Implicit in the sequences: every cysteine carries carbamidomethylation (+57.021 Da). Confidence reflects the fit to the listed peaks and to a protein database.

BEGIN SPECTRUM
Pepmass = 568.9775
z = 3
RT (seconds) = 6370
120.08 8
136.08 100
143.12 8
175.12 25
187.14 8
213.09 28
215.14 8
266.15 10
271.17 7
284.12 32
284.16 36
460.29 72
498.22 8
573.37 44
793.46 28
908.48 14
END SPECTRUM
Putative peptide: LSTLPDAVDGYIATLR
How sure: 90%
Other candidates: none close
Modifications: none
Error: +0.7 ppm
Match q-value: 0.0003
Neutral mass: 1703.911 Da
Labelled peaks:
136.08: immonium Y
175.12: y1
187.14: internal-TL-28
213.09: internal-PD
215.14: internal-TL
284.12: internal-PDA
284.16: b3-18
460.29: y4
498.22: internal-PDAVD
573.37: y5
793.46: y7
908.48: y8

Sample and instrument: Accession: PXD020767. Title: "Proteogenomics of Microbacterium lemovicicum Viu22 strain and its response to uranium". Organism: Microbacterium sp. LEw-1055. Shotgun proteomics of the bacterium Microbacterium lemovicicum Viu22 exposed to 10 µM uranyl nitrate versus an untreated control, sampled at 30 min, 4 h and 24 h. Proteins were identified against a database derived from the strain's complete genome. Conditions of this sample: strain: Viu22. The digesting enzyme was trypsin. Run on Q Exactive HF.